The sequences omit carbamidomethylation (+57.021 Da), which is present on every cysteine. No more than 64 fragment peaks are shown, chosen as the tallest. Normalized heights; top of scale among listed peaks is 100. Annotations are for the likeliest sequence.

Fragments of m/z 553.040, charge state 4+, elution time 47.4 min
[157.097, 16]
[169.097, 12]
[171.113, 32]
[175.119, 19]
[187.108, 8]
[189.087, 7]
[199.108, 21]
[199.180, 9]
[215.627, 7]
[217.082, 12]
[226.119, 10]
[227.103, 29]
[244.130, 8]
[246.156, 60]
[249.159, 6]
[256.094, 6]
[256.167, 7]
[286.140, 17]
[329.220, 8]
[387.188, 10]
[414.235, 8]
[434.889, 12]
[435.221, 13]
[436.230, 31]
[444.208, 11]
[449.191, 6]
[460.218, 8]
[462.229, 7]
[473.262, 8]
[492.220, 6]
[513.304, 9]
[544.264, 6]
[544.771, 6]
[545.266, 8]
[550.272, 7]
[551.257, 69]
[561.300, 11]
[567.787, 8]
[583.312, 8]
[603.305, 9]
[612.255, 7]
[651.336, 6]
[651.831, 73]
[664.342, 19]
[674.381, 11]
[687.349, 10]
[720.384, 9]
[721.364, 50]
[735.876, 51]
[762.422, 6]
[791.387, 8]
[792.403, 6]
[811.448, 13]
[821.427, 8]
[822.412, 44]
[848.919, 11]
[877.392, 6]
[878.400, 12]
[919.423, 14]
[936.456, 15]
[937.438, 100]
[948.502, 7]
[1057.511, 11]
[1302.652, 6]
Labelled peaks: 175.119 (y1 +R), 246.156 (y2 +A), 462.229 (y4 +TD), 561.300 (y5 +V), 674.381 (y6 +L), 811.448 (y7 +H), 948.502 (y8 +H), 567.787 (y10^2 +GE), 603.305 (y11^2 +A), 1302.652 (y12 +P), 651.831 (y12^2), 434.889 (y12^3), 687.349 (y13^2 +A), 735.876 (y14^2 +P), 848.919 (y16^2 +PE), 157.097 (b2 +GV), 256.167 (b3 +V), 513.304 (b6 +SGL), 583.312 (b18^3), 791.387 (y15-H2O^2), 226.119 (internal-PAG), 244.130 (internal-VSG), 387.188 (internal-VTDA), 492.220 (internal-PAGEH), 435.221 (y12^3 iso1)
Candidate peptides:
* GVVSGLPEPAPAGEHHLVTDAR (99%)
Theoretical neutral mass: 2208.1287 Da | Intensity explained: 38% | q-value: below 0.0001 | Observed mass: 2208.131 Da | Residues the ladder does not order: G1-V2, S4-L6, P7-E8, G13-E14, T19-D20

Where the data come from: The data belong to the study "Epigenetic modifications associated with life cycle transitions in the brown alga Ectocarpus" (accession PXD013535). In terms of species, the sample is from Ectocarpus siliculosus. Digested with trypsin. These are HCD spectra acquired on Q Exactive HF-X.